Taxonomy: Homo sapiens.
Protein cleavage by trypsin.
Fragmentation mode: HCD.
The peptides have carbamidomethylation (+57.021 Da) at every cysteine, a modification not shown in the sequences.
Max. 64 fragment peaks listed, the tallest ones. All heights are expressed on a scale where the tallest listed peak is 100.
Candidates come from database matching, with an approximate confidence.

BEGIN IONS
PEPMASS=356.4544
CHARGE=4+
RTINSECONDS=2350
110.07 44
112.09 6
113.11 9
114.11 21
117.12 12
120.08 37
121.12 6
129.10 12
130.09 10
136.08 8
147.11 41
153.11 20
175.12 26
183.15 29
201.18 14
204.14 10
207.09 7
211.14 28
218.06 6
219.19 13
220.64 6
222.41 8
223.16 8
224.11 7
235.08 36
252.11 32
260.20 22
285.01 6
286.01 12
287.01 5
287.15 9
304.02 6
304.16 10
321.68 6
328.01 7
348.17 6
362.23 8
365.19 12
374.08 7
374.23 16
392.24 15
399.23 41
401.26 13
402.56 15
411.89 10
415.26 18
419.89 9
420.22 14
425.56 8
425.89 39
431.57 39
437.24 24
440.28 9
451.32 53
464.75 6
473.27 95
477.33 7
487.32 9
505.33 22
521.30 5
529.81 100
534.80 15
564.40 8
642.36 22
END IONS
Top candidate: LNHIFRPQIER
Reliability: confident
Alternative assignments: none close
Theoretical neutral mass: 1421.7892 Da
Matched intensity: 37%
Bond coverage: 7 of 10
Organism: Homo sapiens
Precursor neutral mass: 1421.788 Da
Residues the ladder does not order: F5-R6, P7-I9
Marked peaks: 175.12 (y1), 304.16 (y2), 642.36 (y5), 321.68 (y5++), 473.27 (y7++), 529.81 (y8++), 399.23 (y9+++), 437.24 (y10+++), 365.19 (b3), 464.75 (y7-NH3++), 521.30 (y8-NH3++), 348.17 (b3-NH3), 110.07 (H immonium), 112.09 (R-NH3 immonium), 120.08 (F immonium)